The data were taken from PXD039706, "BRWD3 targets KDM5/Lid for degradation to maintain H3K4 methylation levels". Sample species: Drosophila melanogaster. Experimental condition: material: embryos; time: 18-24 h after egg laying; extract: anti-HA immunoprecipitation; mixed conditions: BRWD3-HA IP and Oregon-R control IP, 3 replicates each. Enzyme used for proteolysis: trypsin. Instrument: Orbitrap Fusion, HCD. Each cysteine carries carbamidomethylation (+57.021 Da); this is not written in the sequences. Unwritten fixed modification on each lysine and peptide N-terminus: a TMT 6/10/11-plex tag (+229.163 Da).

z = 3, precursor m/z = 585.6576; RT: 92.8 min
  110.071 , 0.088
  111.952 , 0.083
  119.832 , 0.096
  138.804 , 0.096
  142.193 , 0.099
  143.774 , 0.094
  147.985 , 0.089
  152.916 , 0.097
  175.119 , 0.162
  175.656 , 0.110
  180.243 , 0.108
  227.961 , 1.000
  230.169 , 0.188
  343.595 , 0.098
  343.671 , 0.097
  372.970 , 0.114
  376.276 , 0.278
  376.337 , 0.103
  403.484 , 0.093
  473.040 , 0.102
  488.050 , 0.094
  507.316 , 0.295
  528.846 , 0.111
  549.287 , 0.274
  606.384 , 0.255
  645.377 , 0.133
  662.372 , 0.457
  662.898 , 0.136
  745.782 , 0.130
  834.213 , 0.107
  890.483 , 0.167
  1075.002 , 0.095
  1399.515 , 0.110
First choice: FGDIIDCVVMK 0.99
Mods: only the fixed ones; Theoretical neutral mass: 1753.9512 Da; Share of listed intensity explained: 34%; Stretches of unproven order: F1-D3, I5-D6, C7-V8
Identified fragments:
662.372: b4
507.316: y2
376.276: y1
549.287: b3
606.384: y3
230.169: cleaved tag
890.483: b6